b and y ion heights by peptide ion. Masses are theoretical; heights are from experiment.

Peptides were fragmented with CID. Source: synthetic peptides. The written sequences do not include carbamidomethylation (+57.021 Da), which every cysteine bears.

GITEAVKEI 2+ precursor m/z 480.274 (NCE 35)
<peaks>
[171.11] 8 b_2
[261.14] 18 y_2
[272.16] 10 b_3
[344.70] 20 y_6^2+
[350.21] 5 b_7^2+
[389.24] 50 y_3
[395.22] 45 y_7^2+
[401.20] 38 b_4
[414.73] 80 b_8^2+
[451.76] 8 y_8^2+
[472.24] 95 b_5
[488.31] 20 y_4
[559.34] 27 y_5
[571.31] 60 b_6
[688.39] 18 y_6
[699.40] 38 b_7
[789.44] 25 y_7
[828.45] 100 b_8
</peaks>

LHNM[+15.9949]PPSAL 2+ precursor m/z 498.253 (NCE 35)
<peaks>
[203.14] 6 y_2
[251.15] 3 b_2
[353.67] 5 b_6^2+
[365.19] 2 b_3
[387.22] 6 y_4
[397.19] 4 b_7^2+
[432.71] 100 b_8^2+
[441.71] 2 y_8^2+
[484.28] 44 y_5
[512.23] 34 b_4
[609.28] 4 b_5
[706.33] 2 b_6
[745.35] 2 y_7
[793.37] 10 b_7
[864.40] 14 b_8
</peaks>

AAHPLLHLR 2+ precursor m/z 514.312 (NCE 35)
<peaks>
[175.12] 5 y_1
[269.68] 2 y_4^2+
[280.14] 24 b_3
[288.20] 7 y_2
[370.71] 1 b_7^2+
[374.75] 8 y_6^2+
[425.26] 13 y_3
[427.26] 4 b_8^2+
[443.27] 73 y_7^2+
[478.79] 12 y_8^2+
[490.28] 9 b_5
[538.35] 7 y_4
[603.36] 12 b_6
[651.43] 5 y_5
[740.42] 4 b_7
[748.48] 100 y_6
[853.50] 12 b_8
[885.54] 2 y_7
</peaks>

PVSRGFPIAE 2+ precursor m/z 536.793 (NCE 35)
<peaks>
[197.13] 5 b_2
[219.10] 20 y_2
[249.15] 1 b_5^2+
[284.16] 1 b_3
[322.68] 4 b_6^2+
[332.18] 2 y_3
[371.21] 33 b_7^2+
[395.22] 13 y_7^2+
[427.75] 60 b_8^2+
[429.23] 45 y_4
[440.26] 8 b_4
[463.27] 100 b_9^2+
[488.27] 19 y_9^2+
[497.28] 5 b_5
[576.30] 3 y_5
[633.32] 3 y_6
[644.35] 66 b_6
[741.40] 5 b_7
[789.43] 1 y_7
[854.49] 76 b_8
[876.46] 20 y_8
[925.53] 29 b_9
[975.53] 2 y_9
</peaks>

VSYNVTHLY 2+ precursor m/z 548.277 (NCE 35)
<peaks>
[182.08] 12 y_1
[187.11] 17 b_2
[295.17] 12 y_2
[350.17] 2 b_3
[401.20] 7 b_7^2+
[432.22] 31 y_3
[455.23] 56 y_7^2+
[457.74] 14 b_8^2+
[464.21] 20 b_4
[498.74] 5 y_8^2+
[533.27] 100 y_4
[563.28] 31 b_5
[632.34] 31 y_5
[664.33] 7 b_6
[746.38] 45 y_6
[801.39] 18 b_7
[909.45] 84 y_7
[914.47] 30 b_8
[996.48] 27 y_8
</peaks>

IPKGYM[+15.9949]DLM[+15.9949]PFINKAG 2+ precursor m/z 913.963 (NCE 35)
<peaks>
[275.17] 3 y_3
[339.24] 9 b_3
[389.21] 16 y_4
[396.26] 2 b_4
[502.30] 5 y_5
[559.32] 5 b_5
[589.78] 1 b_10^2+
[649.37] 4 y_6
[663.32] 3 b_11^2+
[706.36] 7 b_6
[719.86] 6 b_12^2+
[744.85] 18 y_13^2+
[746.42] 68 y_7
[776.88] 39 b_13^2+
[808.89] 100 y_14^2+
[821.39] 39 b_7
[840.93] 43 b_14^2+
[857.42] 37 y_15^2+
[876.45] 92 b_15^2+
[893.45] 12 y_8
[934.47] 16 b_8
[1006.54] 33 y_9
[1081.51] 63 b_9
[1121.57] 8 y_10
[1178.56] 2 b_10
[1268.60] 5 y_11
[1325.63] 16 b_11
[1431.66] 3 y_12
[1438.71] 36 b_12
[1488.69] 27 y_13
[1552.75] 10 b_13
[1616.78] 5 y_14
</peaks>

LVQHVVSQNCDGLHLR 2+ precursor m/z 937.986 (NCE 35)
<peaks>
[288.20] 3 y_2
[341.22] 1 b_3
[425.26] 11 y_3
[446.26] 1 b_8^2+
[478.28] 16 b_4
[492.74] 3 y_8^2+
[538.35] 3 y_4
[577.35] 54 b_5
[595.37] 69 y_5
[649.82] 2 y_11^2+
[676.41] 45 b_6
[699.35] 2 y_12^2+
[710.39] 9 y_6
[763.45] 8 b_7
[767.88] 43 y_13^2+
[794.39] 1 b_14^2+
[831.91] 11 y_14^2+
[850.93] 1 b_15^2+
[870.43] 11 y_7
[881.44] 8 y_15^2+
[891.50] 11 b_8
[984.47] 30 y_8
[1005.55] 8 b_9
[1112.53] 16 y_9
[1165.58] 6 b_10
[1199.56] 91 y_10
[1280.61] 44 b_11
[1298.63] 100 y_11
[1337.63] 3 b_12
[1397.70] 26 y_12
[1450.71] 13 b_13
[1534.75] 8 y_13
[1587.77] 5 b_14
[1700.85] 9 b_15
</peaks>

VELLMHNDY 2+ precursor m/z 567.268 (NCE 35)
<peaks>
[182.08] 11 y_1
[229.12] 56 b_2
[297.11] 7 y_2
[342.20] 33 b_3
[411.15] 3 y_3
[419.22] 1 b_7^2+
[453.21] 13 y_7^2+
[455.29] 15 b_4
[476.73] 40 b_8^2+
[517.73] 3 y_8^2+
[548.21] 24 y_4
[586.33] 5 b_5
[679.25] 49 y_5
[723.39] 7 b_6
[792.33] 45 y_6
[837.43] 7 b_7
[905.42] 100 y_7
[952.46] 31 b_8
[1034.46] 6 y_8
</peaks>